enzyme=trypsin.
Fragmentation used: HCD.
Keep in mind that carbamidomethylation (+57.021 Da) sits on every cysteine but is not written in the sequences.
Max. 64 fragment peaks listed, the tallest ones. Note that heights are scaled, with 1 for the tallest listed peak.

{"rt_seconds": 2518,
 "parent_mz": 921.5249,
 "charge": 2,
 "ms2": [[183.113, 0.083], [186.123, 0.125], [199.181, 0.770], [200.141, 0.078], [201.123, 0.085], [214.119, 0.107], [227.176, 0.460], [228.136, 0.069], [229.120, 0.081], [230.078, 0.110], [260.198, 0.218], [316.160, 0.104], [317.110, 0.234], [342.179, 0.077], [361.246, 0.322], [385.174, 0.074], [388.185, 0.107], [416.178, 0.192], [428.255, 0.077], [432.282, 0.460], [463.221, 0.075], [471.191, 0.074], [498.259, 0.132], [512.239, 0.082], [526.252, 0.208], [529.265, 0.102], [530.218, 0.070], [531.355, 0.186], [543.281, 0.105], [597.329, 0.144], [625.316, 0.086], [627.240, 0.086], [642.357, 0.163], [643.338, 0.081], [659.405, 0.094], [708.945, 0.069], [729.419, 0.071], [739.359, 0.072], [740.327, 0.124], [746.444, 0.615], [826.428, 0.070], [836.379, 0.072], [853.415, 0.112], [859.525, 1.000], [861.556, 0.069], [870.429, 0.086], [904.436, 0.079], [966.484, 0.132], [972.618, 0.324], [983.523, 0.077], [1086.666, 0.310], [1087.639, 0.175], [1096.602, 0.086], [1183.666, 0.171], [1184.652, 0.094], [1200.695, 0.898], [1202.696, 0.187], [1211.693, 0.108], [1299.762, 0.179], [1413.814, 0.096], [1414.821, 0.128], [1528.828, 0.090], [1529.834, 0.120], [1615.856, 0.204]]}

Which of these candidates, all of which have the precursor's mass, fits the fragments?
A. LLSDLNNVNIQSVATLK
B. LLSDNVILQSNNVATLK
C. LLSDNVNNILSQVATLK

(C)

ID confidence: confident, 99%
Peak annotations:
internal LS-H2O: 183.113
internal NV-CO: 186.123
a2: 199.181
internal NI-CO: 200.141
internal LS: 201.123
internal NV: 214.119
b2: 227.176
internal NI: 228.136
internal DN: 230.078
y2: 260.198
internal SDN: 317.110
internal NNI: 342.179
y3: 361.246
internal SDNV: 416.178
internal NILS: 428.255
y4: 432.282
b5-NH3: 526.252
y5: 531.355
b5: 543.281
b6-NH3: 625.316
b6: 642.357
y6: 659.405
y7-NH3: 729.419
b7-NH3: 739.359
y7: 746.444
b8-NH3: 853.415
y8: 859.525
b8: 870.429
b9-NH3: 966.484
y9: 972.618
b9: 983.523
y10: 1086.666
b10: 1096.602
y11-NH3: 1183.666
y11: 1200.695
y12: 1299.762
y13: 1413.814
y13 M+1: 1414.821
y14: 1528.828
y14 M+1: 1529.834
y15: 1615.856